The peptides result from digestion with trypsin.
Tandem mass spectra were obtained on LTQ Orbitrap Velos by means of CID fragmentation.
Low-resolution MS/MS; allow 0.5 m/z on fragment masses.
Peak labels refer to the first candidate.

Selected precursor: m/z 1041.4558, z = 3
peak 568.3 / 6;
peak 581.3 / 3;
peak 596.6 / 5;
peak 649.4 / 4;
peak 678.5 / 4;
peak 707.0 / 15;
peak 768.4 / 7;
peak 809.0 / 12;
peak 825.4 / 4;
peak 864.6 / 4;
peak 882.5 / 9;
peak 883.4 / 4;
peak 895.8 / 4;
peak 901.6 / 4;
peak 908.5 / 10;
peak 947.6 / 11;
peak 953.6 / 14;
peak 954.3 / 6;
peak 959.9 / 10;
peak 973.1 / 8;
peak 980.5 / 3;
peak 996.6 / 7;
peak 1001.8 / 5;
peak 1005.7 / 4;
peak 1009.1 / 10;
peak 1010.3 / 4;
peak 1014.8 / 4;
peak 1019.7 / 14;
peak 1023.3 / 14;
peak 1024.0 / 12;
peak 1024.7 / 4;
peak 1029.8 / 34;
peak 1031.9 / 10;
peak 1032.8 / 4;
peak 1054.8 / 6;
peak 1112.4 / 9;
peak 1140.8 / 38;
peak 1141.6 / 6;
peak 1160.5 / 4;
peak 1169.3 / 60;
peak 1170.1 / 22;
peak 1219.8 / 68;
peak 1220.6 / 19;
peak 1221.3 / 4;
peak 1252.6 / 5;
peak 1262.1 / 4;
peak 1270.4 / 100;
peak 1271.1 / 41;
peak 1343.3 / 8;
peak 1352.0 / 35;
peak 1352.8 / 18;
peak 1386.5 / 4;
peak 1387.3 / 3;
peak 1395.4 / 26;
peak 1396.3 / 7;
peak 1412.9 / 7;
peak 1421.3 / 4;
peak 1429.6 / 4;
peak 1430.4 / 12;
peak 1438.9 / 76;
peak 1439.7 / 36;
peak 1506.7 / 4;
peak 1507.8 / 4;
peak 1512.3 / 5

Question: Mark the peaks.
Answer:
581.3 → y4
882.5 → y7
568.3 → y10++
707.0 → y13++
809.0 → y15++
908.5 → y17++
973.1 → y18++
1140.8 → y21++
1169.3 → y22++
1219.8 → y23++
1270.4 → y24++
1352.0 → y25++
1395.4 → y26++
1438.9 → y27++
1512.3 → y28++
1506.7 → b14
953.6 → y27-H2O+++
768.4 → b7-H2O
1112.4 → y20++ or b22-H2O++
883.4 → y7 isotope
1507.8 → b14 isotope

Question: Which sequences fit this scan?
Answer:
#1 VFSSYTTGGDYEAQGFGYGPGVGEDYDRK	0.99

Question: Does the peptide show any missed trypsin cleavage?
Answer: The number of missed sites is 1: after R28.

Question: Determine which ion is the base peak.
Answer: m/z 1270.4 is labelled y24++, which refers to the last 24 residues (TTGGDYEAQGFGYGPGVGEDYDRK), charge 2+.